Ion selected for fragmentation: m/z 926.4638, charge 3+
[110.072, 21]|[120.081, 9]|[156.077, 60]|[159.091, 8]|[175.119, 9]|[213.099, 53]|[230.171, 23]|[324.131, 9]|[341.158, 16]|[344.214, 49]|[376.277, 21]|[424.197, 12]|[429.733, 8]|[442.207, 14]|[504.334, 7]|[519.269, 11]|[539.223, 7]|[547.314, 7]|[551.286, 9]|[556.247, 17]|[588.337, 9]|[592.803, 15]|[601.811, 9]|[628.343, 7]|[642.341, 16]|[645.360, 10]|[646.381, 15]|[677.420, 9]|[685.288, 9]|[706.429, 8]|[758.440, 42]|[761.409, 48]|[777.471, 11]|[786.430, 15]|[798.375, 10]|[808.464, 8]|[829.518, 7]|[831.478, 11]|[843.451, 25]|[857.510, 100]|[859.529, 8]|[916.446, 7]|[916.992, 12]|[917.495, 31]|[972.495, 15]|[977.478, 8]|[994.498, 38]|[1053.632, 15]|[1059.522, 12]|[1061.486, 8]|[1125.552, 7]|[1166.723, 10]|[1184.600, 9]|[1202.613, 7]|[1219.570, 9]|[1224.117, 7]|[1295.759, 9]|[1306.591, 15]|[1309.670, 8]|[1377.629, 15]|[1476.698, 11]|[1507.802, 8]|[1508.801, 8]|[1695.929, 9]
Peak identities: imm. W (159.091) | y1 (175.119) | intact tag (230.171) | int. PWGT (442.207) | y4 (519.269) | b3 (547.314) | b4 (646.381) | b5 (761.409) | y7 (786.430) | y8 (843.451) | y9 (972.495) | y10 (1059.522) | b9-H2O (1184.600) | b9 (1202.613) | y12 (1306.591) | y13 (1377.629) | y14 (1476.698)
Ranked matches:
#1 [+229.1629]-SMVVDPWGTVVASC[+57.0215]SEGPGLC[+57.0215]LAR [very high, 99%]
Elemental formula: C116[13C]4H194N31[15N]O37S3
Precursor mass error: +5.3 ppm
Share of listed intensity explained: 25%
Backbone bonds with an ion: 13 of 23
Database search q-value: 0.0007
Protein: Deaminated glutathione amidase (Nit1, Q7TQ94)
Taxon: Rattus norvegicus
Observed mass: 2776.370 Da
Cleavage: one end was not made by the enzyme
Residues the ladder does not order: S1-V3, P6-T9, S13-C14, P18-L20, C21-A23

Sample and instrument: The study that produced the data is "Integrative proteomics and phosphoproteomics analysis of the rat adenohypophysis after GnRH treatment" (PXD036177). The sample analysed here came from Rattus norvegicus. Experimental condition: material: adenohypophysis; multiplexed conditions: negative control and GnRH (gonadorelin) treated. The digest was prepared with trypsin. Fragmentation was carried out by HCD, with Q Exactive HF as the instrument.